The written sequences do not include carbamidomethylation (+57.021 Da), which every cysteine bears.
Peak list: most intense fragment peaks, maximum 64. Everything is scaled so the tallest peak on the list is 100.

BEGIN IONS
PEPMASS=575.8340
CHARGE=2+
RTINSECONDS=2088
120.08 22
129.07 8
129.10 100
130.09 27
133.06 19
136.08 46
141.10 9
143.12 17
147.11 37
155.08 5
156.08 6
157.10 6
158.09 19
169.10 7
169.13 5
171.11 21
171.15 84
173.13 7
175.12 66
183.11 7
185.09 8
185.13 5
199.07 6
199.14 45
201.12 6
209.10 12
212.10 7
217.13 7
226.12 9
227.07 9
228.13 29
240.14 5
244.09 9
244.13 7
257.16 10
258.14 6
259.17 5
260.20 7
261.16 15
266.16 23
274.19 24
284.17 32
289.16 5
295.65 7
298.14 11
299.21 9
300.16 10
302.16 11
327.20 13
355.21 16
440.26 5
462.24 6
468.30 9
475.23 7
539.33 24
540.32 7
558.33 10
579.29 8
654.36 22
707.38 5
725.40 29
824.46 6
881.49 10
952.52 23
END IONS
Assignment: VVAGVAN(+0.98)ALAHK
Confidence: confident, 99%
Chemical formula: C51H87N15O15; Error: +2.5 ppm; Cleavages seen: 10 of 11; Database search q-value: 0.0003
Fragment matches: [(147.11, "y1"), (284.17, "y2"), (355.21, "y3"), (468.30, "y4"), (539.33, "y5"), (654.36, "y6"), (725.40, "y7"), (881.49, "y9"), (952.52, "y10"), (199.14, "b2"), (327.20, "b4"), (129.10, "y1-H2O"), (130.09, "y1-NH3"), (266.16, "y2-H2O"), (171.15, "a2"), (299.21, "a4"), (228.13, "int VAG"), (300.16, "int N(+0.98)AL")]

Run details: Digest: trypsin. For these measurements the instrument was Q Exactive and fragmentation was done by HCD.